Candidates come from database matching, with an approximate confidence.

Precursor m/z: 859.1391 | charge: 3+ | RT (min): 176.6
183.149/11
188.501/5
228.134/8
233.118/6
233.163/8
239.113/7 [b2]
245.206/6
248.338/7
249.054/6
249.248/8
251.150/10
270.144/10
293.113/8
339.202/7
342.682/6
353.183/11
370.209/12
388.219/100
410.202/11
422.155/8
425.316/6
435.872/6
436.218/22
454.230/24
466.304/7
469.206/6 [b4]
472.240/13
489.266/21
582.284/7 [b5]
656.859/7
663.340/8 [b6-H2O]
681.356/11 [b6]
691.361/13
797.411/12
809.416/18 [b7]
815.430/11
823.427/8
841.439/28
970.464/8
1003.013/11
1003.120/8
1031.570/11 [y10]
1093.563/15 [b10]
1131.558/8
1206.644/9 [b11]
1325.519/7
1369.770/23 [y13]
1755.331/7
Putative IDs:
- HTETLVQLNGIPIQSLLDLQGASK	strong
Mods: none
Chemical formula: C113H191N31O37
Calculated mass: 2574.4017 Da
Precursor error: -2.4 ppm
Intensity explained: 20%
Backbone bonds with an ion: 8 of 23
Species: Chlorobaculum tepidum
Order taken from the database: H1-T2, E3-T4, L8-G10, P12-Q14, S15-K24

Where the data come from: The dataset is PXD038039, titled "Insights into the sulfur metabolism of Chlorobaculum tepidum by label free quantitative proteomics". The biological source of the sample is Chlorobaculum tepidum TLS. Conditions of this sample: material: whole cell lysate; time: 40 hours post incubation. Proteolysis was carried out with trypsin. The experiment used HCD for fragmentation.